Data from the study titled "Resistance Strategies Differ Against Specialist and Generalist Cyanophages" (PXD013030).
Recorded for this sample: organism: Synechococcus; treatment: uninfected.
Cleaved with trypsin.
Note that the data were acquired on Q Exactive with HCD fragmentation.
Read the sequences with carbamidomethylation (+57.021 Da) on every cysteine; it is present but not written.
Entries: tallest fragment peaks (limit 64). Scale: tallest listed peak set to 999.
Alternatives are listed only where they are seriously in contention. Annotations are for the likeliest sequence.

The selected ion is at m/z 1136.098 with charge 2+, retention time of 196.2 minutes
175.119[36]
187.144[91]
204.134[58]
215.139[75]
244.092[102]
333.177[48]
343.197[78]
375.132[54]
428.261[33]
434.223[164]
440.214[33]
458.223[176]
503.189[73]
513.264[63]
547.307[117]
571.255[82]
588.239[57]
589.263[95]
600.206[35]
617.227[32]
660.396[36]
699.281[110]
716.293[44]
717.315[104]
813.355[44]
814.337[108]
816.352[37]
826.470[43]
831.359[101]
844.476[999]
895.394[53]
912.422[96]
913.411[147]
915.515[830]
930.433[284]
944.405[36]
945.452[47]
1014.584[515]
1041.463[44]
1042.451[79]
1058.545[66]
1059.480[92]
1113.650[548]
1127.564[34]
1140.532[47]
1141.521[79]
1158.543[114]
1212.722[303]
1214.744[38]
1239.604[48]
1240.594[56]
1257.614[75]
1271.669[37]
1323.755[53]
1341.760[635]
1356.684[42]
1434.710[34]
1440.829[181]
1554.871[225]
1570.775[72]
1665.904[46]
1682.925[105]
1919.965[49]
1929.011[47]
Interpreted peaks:
204.134 y2 +GK
333.177 y3 +E
434.223 y4 +T
547.307 y5 +L
660.396 y6 +L
844.476 y8 +PS
915.515 y9 +A
1014.584 y10 +V
1113.650 y11 +V
1212.722 y12 +V
1341.760 y13 +E
1440.829 y14 +V
1554.871 y15 +N
1682.925 y16 +Q
1929.011 y18 +DM
215.139 b2 +TI
343.197 b3 +Q
458.223 b4 +D
589.263 b5 +M
831.359 b7 +QN
930.433 b8 +V
1059.480 b9 +E
1158.543 b10 +V
1257.614 b11 +V
1356.684 b12 +V
826.470 y8-H2O
1323.755 y13-H2O
1665.904 y16-NH3
440.214 b4-H2O
571.255 b5-H2O
813.355 b7-H2O
814.337 b7-NH3
912.422 b8-H2O
913.411 b8-NH3
1041.463 b9-H2O
1042.451 b9-NH3
1140.532 b10-H2O
1141.521 b10-NH3
1239.604 b11-H2O
1240.594 b11-NH3
187.144 a2
244.092 QD internal
375.132 QDM internal
503.189 QDMQ internal
Possible identities:
  TIQDMQNVEVVVAPSLLTEGK 0.99
Modified residues: none
Elemental formula: C98H167N25O34S
Monoisotopic mass: 2270.1828 Da
Cleavages seen: 17 of 20
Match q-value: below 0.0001
Neutral mass: 2270.181 Da